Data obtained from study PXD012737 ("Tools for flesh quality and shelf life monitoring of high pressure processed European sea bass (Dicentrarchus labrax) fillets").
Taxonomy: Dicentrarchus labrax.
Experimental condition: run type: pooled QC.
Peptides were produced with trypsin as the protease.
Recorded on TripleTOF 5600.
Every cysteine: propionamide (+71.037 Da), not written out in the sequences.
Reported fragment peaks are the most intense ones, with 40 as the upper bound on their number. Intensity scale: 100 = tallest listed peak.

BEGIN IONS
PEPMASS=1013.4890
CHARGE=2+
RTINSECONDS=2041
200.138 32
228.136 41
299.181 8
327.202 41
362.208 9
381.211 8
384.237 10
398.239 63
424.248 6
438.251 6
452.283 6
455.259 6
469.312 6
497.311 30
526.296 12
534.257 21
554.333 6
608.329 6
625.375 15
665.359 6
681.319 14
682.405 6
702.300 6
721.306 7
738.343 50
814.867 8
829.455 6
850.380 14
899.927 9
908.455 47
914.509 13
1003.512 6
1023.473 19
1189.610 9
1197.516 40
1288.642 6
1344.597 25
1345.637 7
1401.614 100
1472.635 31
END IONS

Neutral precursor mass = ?
2024.963 Da, the result of (m/z minus 1.00728) times 2.

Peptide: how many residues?
It has 20 residues.

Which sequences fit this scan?
NIVAVGAGFCDGLGFGDNTK
Match confidence: very strong

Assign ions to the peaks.
200.138	a2
228.136	b2
327.202	b3
362.208	y3
381.211	b4-NH3
398.239	b4
469.312	a5
497.311	b5
534.257	y5
554.333	b6
608.329	b7-NH3
625.375	b7
665.359	b8-NH3
681.319	y6
721.306	y7-NH3
738.343	y7
814.867	y16++
829.455	b9
850.380	y17++
899.927	y18++
908.455	y9
1003.512	b10
1023.473	y10
1197.516	y11
1288.642	b13
1344.597	y12
1345.637	b14
1401.614	y13
1472.635	y14

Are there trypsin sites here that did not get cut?
None were missed.

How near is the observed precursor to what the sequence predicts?
A theoretical m/z of 1013.4886 puts the error at +0.4 ppm.

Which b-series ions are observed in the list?
b2, b3, b4, b5, b6, b7, b9, b10, b13 and b14.

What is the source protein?
Glycerol-3-phosphate dehydrogenase [NAD(+)] (A0A8C4IU65), residues 262 to 281 (other genes whose proteins hold it: 5).